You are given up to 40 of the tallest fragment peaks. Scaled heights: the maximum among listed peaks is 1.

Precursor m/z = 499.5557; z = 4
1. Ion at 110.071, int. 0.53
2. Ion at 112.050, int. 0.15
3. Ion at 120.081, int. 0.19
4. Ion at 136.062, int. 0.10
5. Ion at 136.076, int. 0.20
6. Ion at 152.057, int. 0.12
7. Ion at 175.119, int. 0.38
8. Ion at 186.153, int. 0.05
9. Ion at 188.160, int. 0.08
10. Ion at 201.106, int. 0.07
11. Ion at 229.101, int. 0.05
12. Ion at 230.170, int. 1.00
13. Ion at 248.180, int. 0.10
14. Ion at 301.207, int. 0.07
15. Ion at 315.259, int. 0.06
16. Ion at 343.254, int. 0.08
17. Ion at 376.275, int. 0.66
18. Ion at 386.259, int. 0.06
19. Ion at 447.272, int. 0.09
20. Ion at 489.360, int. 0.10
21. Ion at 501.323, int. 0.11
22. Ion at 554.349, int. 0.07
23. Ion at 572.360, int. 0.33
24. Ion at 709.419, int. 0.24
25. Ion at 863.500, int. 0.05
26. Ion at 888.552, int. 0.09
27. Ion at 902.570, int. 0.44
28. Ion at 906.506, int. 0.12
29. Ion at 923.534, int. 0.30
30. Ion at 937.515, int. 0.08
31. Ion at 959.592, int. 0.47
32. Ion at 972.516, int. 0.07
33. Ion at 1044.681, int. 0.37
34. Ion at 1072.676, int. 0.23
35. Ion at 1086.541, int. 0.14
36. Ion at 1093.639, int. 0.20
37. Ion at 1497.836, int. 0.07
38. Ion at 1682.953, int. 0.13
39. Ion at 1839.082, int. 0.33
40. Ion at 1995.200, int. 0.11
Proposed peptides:
1) [TMT6plex]-LK[TMT6plex]SDGIPMYK[TMT6plex]R, probability 99%
Modifications: a TMT 6/10/11-plex tag on the N-terminus, a TMT 6/10/11-plex tag on K2 and a TMT 6/10/11-plex tag on K10 | Precursor mass error: -0.9 ppm | Share of listed intensity explained: 49% | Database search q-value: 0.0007 | Protein match: Testin (TES, Q9UGI8) | Residues: 79-89 | Taxon: Homo sapiens | Neutral mass: 1994.194 Da
Peaks accounted for: 136.076: immonium Y | 175.119: y1 | 230.170: intact tag | 315.259: a1 | 343.254: b1 | 902.570: b4 | 906.506: y5-NH3 | 923.534: y5 | 959.592: b5 | 1044.681: a6 | 1072.676: b6 | 1093.639: y7 | 1995.200: precursor

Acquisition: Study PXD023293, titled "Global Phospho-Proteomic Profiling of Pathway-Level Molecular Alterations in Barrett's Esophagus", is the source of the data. Sample: Homo sapiens. Sample details: material: esophageal biopsy; multiplexed: Barrett's esophagus, paired adjacent normal and non-Barrett's control biopsies. Protease for the digest: trypsin. Instrument: Q Exactive HF-X. Fragments with a clear isotope pattern were recalculated as singly charged ions.